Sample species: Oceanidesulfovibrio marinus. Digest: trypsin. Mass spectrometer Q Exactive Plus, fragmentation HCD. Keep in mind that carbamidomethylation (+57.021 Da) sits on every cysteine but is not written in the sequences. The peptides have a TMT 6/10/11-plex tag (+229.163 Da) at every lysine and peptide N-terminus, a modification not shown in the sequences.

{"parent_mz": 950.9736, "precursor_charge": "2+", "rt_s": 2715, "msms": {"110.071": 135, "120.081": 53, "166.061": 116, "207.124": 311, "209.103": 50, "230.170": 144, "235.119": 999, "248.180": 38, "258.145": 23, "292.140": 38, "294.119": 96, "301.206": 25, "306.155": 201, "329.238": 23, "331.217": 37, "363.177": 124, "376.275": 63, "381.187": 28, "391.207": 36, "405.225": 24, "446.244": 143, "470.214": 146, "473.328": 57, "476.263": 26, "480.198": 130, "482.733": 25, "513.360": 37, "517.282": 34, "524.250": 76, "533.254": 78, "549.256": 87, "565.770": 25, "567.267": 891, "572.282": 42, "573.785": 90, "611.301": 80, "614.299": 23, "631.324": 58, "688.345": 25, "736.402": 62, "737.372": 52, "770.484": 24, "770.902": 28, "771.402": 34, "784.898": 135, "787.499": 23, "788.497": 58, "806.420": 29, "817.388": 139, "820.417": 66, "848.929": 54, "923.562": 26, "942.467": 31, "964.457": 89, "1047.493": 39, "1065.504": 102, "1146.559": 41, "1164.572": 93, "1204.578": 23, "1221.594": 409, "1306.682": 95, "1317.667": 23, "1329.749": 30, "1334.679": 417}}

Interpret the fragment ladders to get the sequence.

For the precursor at m/z 950.9736 in charge state 2+, the neutral mass is 1899.933 Da.

Starting from water plus a proton (19.018), the y series reads from the C-terminus:
y 470.214: +451.196 = residues not identified by this step
y 567.267: +97.053 = P
y 737.372: +170.105 = maybe A + V, or G + L/I; order not shown
Last y -> MH+ (whole peptide): 1163.57 = residues not identified by this step

We read the b series from the N-terminus, starting from a proton (1.007):
b1 331.217: +330.210 = T with the terminal +229.16
b2 446.244: +115.027 = D
b3 517.282: +71.038 = A
b4 631.324: +114.042 = N
b5 688.345: +57.021 = G
b6 817.388: +129.043 = E
b7 964.457: +147.069 = F
b8 1065.504: +101.047 = T
b9 1164.572: +99.068 = V
b10 1221.594: +57.022 = G
b11 1334.679: +113.085 = L/I

So far the sequence reads TDANGEFTVGLP(451.196 Da), with masses in place of the unread parts. Read L as L or I.

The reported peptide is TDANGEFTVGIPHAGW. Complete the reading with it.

HAGW weighs 451.197, for the gap of 451.196.
Its calculated mass is 1899.932 Da, and the precursor gives 1899.933.

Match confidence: high, 99%
Explained peaks: 470.214: y4, 567.267: y5, 737.372: y7, 331.217: b1, 446.244: b2, 517.282: b3, 631.324: b4, 688.345: b5, 817.388: b6, 964.457: b7, 1065.504: b8, 1164.572: b9, 1221.594: b10, 1334.679: b11, 784.898: b13^2, 820.417: b14^2, 848.929: b15^2, 614.299: b4-NH3, 1047.493: b8-H2O, 1146.559: b9-H2O, 1306.682: a11, 942.467: precursor-NH3^2, 207.124: int(PH-CO), 209.103: int(HA), 235.119: int(PH), 258.145: int(TVG), 306.155: int(PHA), 363.177: int(PHAG), 405.225: int(GIPH), 110.071: imm. H, 120.081: imm. F, 230.170: whole tag